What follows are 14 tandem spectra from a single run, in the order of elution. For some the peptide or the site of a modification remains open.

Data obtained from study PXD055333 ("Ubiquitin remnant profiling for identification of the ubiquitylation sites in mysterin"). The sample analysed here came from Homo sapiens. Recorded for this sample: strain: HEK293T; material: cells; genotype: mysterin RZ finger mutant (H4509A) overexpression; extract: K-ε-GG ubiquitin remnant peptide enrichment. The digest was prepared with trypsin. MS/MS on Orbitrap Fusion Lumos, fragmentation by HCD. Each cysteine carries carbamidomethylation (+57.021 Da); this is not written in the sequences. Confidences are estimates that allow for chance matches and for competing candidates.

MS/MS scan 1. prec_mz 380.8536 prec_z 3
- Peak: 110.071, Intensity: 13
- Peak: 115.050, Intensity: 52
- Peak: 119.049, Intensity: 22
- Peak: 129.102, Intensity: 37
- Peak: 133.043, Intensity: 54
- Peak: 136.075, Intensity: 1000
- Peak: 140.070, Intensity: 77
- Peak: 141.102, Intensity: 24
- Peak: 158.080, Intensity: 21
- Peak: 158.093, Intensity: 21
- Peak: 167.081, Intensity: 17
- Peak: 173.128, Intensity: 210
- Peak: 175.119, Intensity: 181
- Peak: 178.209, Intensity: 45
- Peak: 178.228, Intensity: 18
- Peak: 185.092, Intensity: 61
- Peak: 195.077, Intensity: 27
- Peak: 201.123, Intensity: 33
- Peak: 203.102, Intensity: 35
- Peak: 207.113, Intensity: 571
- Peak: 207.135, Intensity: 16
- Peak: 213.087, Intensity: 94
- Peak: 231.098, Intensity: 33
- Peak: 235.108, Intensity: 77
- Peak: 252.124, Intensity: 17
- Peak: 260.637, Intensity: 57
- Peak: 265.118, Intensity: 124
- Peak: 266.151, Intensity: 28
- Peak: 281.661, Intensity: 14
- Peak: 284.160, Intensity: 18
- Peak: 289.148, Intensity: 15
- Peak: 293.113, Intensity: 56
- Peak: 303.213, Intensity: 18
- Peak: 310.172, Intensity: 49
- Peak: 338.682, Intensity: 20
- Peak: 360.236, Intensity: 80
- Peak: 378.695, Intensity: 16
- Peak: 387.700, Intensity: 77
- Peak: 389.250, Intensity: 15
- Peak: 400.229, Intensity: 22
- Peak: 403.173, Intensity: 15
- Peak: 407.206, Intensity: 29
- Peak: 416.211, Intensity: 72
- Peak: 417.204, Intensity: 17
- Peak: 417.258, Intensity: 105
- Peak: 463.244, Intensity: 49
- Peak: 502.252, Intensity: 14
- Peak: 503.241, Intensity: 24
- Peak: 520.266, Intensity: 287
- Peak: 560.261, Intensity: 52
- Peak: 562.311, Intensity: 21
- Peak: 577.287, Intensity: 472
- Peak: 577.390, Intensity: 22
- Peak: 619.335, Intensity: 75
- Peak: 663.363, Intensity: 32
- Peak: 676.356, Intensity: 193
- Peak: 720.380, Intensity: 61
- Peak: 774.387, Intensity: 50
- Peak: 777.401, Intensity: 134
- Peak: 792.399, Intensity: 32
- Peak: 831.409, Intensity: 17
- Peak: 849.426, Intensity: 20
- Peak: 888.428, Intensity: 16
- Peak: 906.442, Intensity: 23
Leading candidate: AYETVCK[+114.0429]R
Reliability: very high
Mods: a diglycine remnant of ubiquitin on K7 | Matched intensity: 68% | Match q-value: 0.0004 | Protein's organism: Homo sapiens | Precursor neutral mass: 1139.539 Da
Ion assignments: 133.043 -> immonium C(cam), 136.075 -> immonium Y, 158.093 -> y1-NH3, 173.128 -> internal-TV-CO, 175.119 -> y1, 201.123 -> internal-TV, 203.102 -> internal-ET-CO, 207.113 -> a2, 213.087 -> internal-ET-H2O, 231.098 -> internal-ET, 235.108 -> b2, 265.118 -> internal-YE-CO, 289.148 -> y3^2, 293.113 -> internal-YE, 338.682 -> y4^2, 400.229 -> y2-NH3, 403.173 -> internal-CK[+114.0429], 417.258 -> y2, 560.261 -> y3-NH3, 577.287 -> y3, 676.356 -> y4, 777.401 -> y5, 888.428 -> y6-H2O, 906.442 -> y6

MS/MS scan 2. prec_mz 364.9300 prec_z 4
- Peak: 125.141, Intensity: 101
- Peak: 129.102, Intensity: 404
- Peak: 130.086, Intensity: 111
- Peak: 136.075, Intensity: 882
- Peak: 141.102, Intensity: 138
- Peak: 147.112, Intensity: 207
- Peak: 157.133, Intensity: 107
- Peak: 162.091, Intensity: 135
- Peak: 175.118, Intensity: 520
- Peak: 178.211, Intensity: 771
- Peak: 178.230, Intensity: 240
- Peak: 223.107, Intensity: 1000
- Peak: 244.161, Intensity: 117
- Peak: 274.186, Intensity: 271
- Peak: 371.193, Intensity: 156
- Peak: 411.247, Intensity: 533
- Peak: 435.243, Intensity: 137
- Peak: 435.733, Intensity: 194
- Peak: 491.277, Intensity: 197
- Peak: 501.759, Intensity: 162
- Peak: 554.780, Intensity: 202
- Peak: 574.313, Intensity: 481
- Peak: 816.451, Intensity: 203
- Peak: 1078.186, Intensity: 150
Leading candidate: FSYDQK[+114.0429]YHVR
Reliability: very high
Mods: a diglycine remnant of ubiquitin on K6 | Matched intensity: 39% | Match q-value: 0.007 | Protein's organism: Homo sapiens | Precursor neutral mass: 1455.691 Da
Ion assignments: 136.075 -> immonium Y, 175.118 -> y1, 274.186 -> y2, 411.247 -> y3, 574.313 -> y4, 816.451 -> y5

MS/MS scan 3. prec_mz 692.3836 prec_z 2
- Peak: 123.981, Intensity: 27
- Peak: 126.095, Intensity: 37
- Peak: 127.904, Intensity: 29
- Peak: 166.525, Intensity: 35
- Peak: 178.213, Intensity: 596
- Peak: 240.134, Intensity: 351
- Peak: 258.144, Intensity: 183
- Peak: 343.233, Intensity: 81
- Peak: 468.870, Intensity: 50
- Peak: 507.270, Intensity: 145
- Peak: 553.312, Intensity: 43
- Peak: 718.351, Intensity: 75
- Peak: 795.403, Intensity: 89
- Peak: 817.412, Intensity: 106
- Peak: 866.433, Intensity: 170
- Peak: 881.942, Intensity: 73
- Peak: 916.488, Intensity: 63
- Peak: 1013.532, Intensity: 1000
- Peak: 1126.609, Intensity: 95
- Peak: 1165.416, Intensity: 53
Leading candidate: VSALPVVDEK[+114.0429]GR
Reliability: high
Mods: a diglycine remnant of ubiquitin on K10 | Matched intensity: 61% | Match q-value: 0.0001 | Protein's organism: Homo sapiens | Precursor neutral mass: 1382.753 Da
Ion assignments: 240.134 -> b3-H2O, 258.144 -> b3, 507.270 -> y8^2, 718.351 -> y5, 817.412 -> y6, 916.488 -> y7, 1013.532 -> y8, 1126.609 -> y9

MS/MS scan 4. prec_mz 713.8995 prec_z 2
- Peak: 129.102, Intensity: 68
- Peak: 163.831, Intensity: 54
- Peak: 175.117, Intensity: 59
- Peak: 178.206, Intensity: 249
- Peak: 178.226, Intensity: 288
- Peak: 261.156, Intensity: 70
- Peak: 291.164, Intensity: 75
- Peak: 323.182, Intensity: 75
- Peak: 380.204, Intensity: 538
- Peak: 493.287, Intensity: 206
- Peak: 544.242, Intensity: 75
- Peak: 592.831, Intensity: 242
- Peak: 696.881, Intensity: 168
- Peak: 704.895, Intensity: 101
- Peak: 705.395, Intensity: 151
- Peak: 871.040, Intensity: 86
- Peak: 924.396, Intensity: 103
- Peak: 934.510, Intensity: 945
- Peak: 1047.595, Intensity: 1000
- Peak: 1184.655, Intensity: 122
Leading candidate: K[+114.0429]HLGTLNFGGIR
Reliability: high
Mods: a diglycine remnant of ubiquitin on K1 | Matched intensity: 72% | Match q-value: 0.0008 | Protein's organism: Homo sapiens | Precursor neutral mass: 1425.784 Da
Ion assignments: 175.117 -> y1, 380.204 -> b2, 493.287 -> b3, 592.831 -> y11^2, 704.895 -> precursor-H2O^2, 705.395 -> precursor-NH3^2, 934.510 -> y9, 1047.595 -> y10, 1184.655 -> y11

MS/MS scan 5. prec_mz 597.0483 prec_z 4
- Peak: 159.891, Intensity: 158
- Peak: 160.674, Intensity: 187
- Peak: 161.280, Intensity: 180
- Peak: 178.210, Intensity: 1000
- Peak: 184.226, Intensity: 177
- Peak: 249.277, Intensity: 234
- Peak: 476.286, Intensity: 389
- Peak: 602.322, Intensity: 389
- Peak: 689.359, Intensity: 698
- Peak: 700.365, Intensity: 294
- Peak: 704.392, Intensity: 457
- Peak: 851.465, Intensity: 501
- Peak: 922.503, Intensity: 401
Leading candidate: KQTIDNSQGAYQEAFDISK[+114.0429]K
Reliability: high
Mods: a diglycine remnant of ubiquitin on K19 | Matched intensity: 40% | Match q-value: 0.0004 | Protein's organism: Homo sapiens | Precursor neutral mass: 2384.164 Da
Ion assignments: 476.286 -> y3, 700.365 -> b6, 704.392 -> y5, 851.465 -> y6, 922.503 -> y7

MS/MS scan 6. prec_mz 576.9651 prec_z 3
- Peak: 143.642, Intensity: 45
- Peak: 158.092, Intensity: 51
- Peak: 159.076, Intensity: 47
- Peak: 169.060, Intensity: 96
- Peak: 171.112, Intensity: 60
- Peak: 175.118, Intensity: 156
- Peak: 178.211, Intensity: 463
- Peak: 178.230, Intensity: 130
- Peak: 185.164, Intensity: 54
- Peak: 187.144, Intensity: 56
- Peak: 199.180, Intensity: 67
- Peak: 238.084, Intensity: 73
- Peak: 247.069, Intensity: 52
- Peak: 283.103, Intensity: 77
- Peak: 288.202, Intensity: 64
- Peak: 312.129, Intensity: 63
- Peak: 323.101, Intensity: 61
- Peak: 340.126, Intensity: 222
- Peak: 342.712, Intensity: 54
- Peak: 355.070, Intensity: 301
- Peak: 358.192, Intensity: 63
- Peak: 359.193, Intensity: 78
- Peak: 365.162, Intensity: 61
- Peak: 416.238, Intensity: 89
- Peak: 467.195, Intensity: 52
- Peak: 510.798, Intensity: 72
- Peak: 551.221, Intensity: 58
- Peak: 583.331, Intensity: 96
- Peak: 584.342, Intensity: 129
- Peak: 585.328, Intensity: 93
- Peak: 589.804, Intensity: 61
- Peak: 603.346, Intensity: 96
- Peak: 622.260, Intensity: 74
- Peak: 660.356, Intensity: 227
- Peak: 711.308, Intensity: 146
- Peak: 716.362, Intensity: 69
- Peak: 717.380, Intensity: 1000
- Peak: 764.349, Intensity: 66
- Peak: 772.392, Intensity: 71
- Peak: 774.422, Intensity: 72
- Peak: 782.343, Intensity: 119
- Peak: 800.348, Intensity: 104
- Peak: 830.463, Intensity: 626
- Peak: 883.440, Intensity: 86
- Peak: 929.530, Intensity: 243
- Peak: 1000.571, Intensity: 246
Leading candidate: EGGGGAGTAAAVLGGWK[+114.0429]R
Reliability: high
Mods: a diglycine remnant of ubiquitin on K17 | Matched intensity: 57% | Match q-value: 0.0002 | Protein's organism: Homo sapiens | Precursor neutral mass: 1727.873 Da
Ion assignments: 158.092 -> y1-NH3, 159.076 -> a2, 169.060 -> b2-H2O, 171.112 -> internal-AV, 175.118 -> y1, 283.103 -> b4-H2O, 340.126 -> b5-H2O, 359.193 -> y5^2, 585.328 -> y3-H2O, 660.356 -> y4, 711.308 -> b10-H2O, 717.380 -> y5, 782.343 -> b11-H2O, 800.348 -> b11, 830.463 -> y6, 929.530 -> y7, 1000.571 -> y8

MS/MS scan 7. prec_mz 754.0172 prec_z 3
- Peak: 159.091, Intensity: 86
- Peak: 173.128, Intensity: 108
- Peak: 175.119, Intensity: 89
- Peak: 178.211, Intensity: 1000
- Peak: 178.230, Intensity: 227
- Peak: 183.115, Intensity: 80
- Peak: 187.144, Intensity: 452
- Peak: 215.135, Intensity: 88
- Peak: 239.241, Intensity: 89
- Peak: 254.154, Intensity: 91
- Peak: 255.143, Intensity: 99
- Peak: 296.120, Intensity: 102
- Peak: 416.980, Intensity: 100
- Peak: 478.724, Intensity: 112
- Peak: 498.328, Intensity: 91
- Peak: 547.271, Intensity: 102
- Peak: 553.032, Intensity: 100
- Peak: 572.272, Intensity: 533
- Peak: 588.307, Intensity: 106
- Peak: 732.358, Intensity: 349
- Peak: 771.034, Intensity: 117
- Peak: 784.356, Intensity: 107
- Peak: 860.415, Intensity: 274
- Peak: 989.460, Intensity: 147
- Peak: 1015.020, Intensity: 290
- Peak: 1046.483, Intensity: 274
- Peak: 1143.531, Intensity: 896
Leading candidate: YK[+114.0429]YWFSQPGEQGQWWR
Reliability: high
Mods: a diglycine remnant of ubiquitin on K2 | Matched intensity: 47% | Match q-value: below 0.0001 | Protein's organism: Homo sapiens | Precursor neutral mass: 2259.030 Da
Ion assignments: 159.091 -> immonium W, 175.119 -> y1, 547.271 -> y3, 572.272 -> y9^2, 732.358 -> y5, 784.356 -> b12-H2O^2, 860.415 -> y6, 989.460 -> b6, 1046.483 -> y8, 1143.531 -> y9

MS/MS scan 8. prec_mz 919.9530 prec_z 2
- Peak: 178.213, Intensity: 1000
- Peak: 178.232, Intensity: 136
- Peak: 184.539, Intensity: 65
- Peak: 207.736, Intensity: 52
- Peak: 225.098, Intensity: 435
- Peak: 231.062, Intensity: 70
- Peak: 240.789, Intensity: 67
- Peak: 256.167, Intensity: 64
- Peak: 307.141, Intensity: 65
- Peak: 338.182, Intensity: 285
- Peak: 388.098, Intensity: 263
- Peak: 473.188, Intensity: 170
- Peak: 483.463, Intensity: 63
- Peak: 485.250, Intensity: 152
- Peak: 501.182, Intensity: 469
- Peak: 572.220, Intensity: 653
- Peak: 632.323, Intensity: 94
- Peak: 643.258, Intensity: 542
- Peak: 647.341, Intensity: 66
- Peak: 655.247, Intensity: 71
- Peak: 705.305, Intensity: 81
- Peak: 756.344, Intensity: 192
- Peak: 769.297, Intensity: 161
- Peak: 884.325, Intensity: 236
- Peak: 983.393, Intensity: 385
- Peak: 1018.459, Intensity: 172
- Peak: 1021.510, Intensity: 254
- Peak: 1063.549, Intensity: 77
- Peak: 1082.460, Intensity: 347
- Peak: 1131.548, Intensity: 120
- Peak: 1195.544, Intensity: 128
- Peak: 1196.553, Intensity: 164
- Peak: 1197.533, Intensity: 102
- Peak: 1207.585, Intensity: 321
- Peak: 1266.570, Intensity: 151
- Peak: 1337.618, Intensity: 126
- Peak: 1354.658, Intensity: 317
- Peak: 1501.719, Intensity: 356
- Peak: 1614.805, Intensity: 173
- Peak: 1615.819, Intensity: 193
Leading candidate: SHIFFWTWSGNSLTR
Reliability: high
Mods: none | Matched intensity: 31% | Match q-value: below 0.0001 | Protein's organism: Homo sapiens | Precursor neutral mass: 1837.891 Da
Ion assignments: 225.098 -> b2, 338.182 -> b3, 485.250 -> b4, 632.323 -> b5, 647.341 -> y6, 1021.510 -> y9, 1207.585 -> y10, 1337.618 -> y11-NH3, 1354.658 -> y11, 1501.719 -> y12, 1614.805 -> y13, 1615.819 -> y13 isotope

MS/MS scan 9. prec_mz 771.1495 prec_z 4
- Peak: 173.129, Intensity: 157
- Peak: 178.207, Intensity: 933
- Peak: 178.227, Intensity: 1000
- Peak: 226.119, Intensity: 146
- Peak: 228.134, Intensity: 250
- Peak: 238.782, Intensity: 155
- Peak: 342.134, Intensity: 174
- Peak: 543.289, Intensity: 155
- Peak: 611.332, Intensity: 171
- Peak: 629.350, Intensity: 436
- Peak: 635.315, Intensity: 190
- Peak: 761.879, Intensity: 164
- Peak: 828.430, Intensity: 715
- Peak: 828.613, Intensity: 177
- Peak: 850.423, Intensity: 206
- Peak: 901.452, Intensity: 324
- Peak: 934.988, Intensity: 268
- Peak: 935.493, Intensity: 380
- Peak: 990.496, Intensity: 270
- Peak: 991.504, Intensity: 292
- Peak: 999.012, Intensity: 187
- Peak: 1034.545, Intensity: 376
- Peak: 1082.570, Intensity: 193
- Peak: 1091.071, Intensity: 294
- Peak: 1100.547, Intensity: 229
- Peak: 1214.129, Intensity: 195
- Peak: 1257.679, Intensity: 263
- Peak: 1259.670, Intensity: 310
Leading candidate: LNSDPQFVLAQNVGTTHDLLDICLK[+114.0429]R
Reliability: high
Mods: a diglycine remnant of ubiquitin on K25 | Matched intensity: 44% | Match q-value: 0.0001 | Protein's organism: Homo sapiens | Precursor neutral mass: 3080.569 Da
Ion assignments: 228.134 -> b2, 828.430 -> y13^2, 901.452 -> b8, 934.988 -> y15^2, 935.493 -> y15^2 isotope, 990.496 -> y16-NH3^2, 999.012 -> y16^2, 1034.545 -> y17^2, 1082.570 -> b20^2, 1091.071 -> y18^2, 1214.129 -> y20^2, 1259.670 -> y9

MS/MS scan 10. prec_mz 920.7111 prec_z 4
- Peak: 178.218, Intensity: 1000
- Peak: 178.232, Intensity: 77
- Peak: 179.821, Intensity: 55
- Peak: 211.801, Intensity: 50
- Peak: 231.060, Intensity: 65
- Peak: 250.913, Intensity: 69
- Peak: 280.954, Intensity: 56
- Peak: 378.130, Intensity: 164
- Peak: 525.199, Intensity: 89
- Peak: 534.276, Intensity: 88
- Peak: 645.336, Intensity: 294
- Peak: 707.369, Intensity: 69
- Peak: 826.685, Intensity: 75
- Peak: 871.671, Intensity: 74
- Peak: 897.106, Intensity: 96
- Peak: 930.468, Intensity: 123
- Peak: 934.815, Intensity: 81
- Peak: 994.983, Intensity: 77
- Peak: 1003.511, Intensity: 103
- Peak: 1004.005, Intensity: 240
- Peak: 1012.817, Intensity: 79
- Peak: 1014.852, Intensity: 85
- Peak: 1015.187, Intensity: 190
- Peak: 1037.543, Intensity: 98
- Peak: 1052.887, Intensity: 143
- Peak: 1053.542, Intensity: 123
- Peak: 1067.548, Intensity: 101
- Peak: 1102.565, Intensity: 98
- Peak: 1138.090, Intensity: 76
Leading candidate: DDFFIK[+114.0429]IETWHKPDLGTLENVHGLDPNTWK
Reliability: moderate
Other candidates: DDFFIKIETWHK[+114.0429]PDLGTLENVHGLDPNTWK - very low
Too few site-determining ions to place the modification firmly.
Protein's organism: Homo sapiens | Precursor neutral mass: 3678.815 Da
Ion assignments for the first candidate: 231.060 -> b2, 378.130 -> b3, 525.199 -> b4, 534.276 -> y9^2, 645.336 -> y5, 930.468 -> y8, 994.983 -> y18-NH3^2, 1003.511 -> y18^2, 1004.005 -> y18^2 isotope, 1014.852 -> y25^3, 1015.187 -> y25^3 isotope, 1067.548 -> y9

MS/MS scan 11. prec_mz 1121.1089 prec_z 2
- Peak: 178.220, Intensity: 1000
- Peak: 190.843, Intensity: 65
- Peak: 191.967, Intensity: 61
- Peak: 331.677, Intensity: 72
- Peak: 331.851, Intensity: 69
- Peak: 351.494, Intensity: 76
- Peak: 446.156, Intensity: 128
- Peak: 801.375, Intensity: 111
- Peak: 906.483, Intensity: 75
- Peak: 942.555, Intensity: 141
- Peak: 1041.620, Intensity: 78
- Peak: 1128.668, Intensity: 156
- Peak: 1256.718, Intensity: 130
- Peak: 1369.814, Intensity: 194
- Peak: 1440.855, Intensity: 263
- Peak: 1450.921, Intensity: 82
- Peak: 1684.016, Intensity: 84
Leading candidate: SENDLK[+114.0429]ALQSVGQIVGEVLK
Reliability: high
Mods: a diglycine remnant of ubiquitin on K6 | Matched intensity: 43% | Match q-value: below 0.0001 | Protein's organism: Homo sapiens | Precursor neutral mass: 2240.203 Da
Ion assignments: 446.156 -> b4, 801.375 -> b6, 942.555 -> y9, 1041.620 -> y10, 1128.668 -> y11, 1256.718 -> y12, 1369.814 -> y13, 1440.855 -> y14

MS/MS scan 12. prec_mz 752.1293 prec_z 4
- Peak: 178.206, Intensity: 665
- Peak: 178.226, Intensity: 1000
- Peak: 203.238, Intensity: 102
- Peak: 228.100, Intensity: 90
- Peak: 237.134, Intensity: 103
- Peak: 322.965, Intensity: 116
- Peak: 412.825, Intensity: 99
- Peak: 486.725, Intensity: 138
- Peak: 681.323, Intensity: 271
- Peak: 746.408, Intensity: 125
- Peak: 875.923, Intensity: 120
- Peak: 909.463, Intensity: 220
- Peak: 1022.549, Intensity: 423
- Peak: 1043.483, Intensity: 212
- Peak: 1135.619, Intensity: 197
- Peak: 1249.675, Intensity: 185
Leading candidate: VHTVEDYQAIVDAEWNILYDK[+114.0429]LEK
Reliability: high
Mods: a diglycine remnant of ubiquitin on K21 | Matched intensity: 49% | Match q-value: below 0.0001 | Protein's organism: Homo sapiens | Precursor neutral mass: 3004.488 Da
Ion assignments: 237.134 -> b2, 486.725 -> b8^2, 681.323 -> b6, 746.408 -> y5, 875.923 -> y13^2, 909.463 -> y6, 1022.549 -> y7, 1043.483 -> b9, 1135.619 -> y8, 1249.675 -> y9

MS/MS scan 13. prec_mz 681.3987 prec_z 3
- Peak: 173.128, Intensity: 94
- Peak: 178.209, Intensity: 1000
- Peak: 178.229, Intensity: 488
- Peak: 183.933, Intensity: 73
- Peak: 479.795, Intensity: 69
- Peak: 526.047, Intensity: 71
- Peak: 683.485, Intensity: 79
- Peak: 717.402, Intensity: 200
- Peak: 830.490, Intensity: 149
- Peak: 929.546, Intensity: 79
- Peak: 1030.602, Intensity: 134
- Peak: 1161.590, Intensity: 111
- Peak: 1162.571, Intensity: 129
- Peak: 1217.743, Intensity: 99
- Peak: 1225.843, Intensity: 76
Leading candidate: LAVNVMGTLLTVLTQAK[+114.0429]R
Reliability: low
Precursor neutral mass: 2041.174 Da
Ion assignments: 717.402 -> y5, 830.490 -> y6, 929.546 -> y7, 1030.602 -> y8

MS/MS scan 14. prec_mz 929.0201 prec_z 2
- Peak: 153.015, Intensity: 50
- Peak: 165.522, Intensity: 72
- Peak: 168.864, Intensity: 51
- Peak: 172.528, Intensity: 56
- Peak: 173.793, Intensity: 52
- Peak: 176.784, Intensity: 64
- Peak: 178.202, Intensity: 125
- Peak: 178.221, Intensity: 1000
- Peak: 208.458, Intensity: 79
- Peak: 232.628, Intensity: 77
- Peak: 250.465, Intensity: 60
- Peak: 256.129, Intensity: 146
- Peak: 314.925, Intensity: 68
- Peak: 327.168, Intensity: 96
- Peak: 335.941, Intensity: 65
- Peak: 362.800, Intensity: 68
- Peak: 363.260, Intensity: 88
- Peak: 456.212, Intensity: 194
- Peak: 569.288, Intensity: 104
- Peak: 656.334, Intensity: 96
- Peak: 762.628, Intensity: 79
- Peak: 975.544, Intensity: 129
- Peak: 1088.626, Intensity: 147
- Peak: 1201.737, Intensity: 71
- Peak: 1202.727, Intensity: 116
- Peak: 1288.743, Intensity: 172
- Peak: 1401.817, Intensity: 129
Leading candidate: [+42.0106]-AAAAELSLLEK[+114.0429]SLGLSK
Reliability: high
Mods: acetylation on the N-terminus and a diglycine remnant of ubiquitin on K11 | Matched intensity: 37% | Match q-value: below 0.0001 | Protein's organism: Homo sapiens | Precursor neutral mass: 1856.026 Da
Ion assignments: 256.129 -> b3, 327.168 -> b4, 456.212 -> b5, 569.288 -> b6, 656.334 -> b7, 975.544 -> y8, 1088.626 -> y9, 1201.737 -> y10, 1288.743 -> y11, 1401.817 -> y12